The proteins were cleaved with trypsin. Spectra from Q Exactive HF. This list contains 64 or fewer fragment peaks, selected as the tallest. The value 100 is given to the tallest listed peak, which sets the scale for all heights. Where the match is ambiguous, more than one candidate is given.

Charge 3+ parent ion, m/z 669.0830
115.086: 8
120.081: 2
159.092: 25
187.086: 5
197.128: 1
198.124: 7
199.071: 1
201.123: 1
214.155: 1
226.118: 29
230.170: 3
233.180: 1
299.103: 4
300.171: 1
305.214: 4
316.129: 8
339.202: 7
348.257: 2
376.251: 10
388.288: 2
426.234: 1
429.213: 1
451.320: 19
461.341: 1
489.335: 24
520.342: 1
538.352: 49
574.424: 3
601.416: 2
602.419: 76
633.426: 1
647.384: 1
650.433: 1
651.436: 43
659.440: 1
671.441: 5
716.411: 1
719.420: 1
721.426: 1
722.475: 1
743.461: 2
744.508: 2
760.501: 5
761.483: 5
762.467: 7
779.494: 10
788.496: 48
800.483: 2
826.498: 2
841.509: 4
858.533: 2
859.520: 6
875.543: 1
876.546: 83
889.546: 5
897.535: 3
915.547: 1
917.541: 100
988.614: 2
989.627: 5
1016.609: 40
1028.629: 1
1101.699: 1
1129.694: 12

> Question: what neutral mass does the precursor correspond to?
By the relation M = (m/z − 1.00728) × 3, M is 2004.227 Da.

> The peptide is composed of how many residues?
Its length is 12 residues.

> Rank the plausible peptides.
(tmtpro)-ALLWEVLPQLSK(tmtpro) (confidence 0.99)

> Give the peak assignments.
b5 = 917.541, y5 = 876.546, b3 = 602.419, y2 = 538.352, b4 = 788.496, y3 = 651.436, b6 = 1016.609, int(PQ) = 226.118, W immonium = 159.092, b2 = 489.335, y1 = 451.320, b7 = 1129.694, b1 = 376.251, y4 = 779.494, int(WE) = 316.129, int(LPQ) = 339.202, y4-17 = 762.467, int(PQ-28) = 198.124, y5-17 = 859.520, y6 = 989.627, y4-18 = 761.483, a5 = 889.546, a4 = 760.501, intact tag = 305.214, a3 = 574.424, a6 = 988.614, y5-18 = 858.533, a1 = 348.257, int(PQLS) = 426.234, int(LS) = 201.123, a2 = 461.341, y3-18 = 633.426, a7 = 1101.699, int(LW) = 300.171, y2-18 = 520.342, int(LWE) = 429.213

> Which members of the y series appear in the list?
y1, y2, y3, y4, y5 and y6.

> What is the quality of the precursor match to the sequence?
The theoretical value, m/z 669.0829, yields a relative error of +0.1 ppm.